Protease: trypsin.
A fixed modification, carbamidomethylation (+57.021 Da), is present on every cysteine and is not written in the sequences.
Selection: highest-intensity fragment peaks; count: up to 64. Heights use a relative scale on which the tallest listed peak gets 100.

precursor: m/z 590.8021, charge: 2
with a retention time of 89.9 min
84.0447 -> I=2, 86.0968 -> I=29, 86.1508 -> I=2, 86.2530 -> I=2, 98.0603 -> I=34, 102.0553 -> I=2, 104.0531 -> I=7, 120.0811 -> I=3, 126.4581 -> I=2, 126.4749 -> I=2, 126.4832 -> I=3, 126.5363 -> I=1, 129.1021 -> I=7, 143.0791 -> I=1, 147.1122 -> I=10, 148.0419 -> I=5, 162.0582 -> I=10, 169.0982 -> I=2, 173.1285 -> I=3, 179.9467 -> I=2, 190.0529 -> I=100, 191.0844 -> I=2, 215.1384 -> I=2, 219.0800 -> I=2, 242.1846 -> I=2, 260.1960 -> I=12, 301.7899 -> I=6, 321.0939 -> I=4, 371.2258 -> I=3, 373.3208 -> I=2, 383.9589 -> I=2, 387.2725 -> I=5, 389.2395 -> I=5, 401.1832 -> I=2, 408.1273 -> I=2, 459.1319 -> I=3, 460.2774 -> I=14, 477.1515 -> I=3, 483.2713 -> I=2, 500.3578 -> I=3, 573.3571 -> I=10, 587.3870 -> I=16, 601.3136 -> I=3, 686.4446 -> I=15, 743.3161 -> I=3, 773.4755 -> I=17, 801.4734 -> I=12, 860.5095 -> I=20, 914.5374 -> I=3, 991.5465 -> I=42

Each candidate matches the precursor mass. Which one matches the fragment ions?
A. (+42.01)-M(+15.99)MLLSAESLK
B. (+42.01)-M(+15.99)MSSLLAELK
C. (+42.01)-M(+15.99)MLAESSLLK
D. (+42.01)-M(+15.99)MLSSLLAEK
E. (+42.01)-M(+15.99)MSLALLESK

It's B: (+42.01)-M(+15.99)MSSLLAELK. Count of matched b and y ions: 6 for A, 12 for B, 6 for C, 7 for D and 7 for E.

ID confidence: 0.98
Fragment ions: imm E-H2O at 84.04; imm L/I at 86.10; imm E at 102.06; imm M at 104.05; y1-H2O at 129.10; y1 at 147.11; a1 at 162.06; b1 at 190.05; int. MS-CO at 191.08; int. MS at 219.08; y2-H2O at 242.18; y2 at 260.20; b2 at 321.09; y3-H2O at 371.23; y3 at 389.24; b3 at 408.13; y4 at 460.28; b4-H2O at 477.15; y5 at 573.36; y6 at 686.44; y7 at 773.48; y8 at 860.51; y9 at 991.55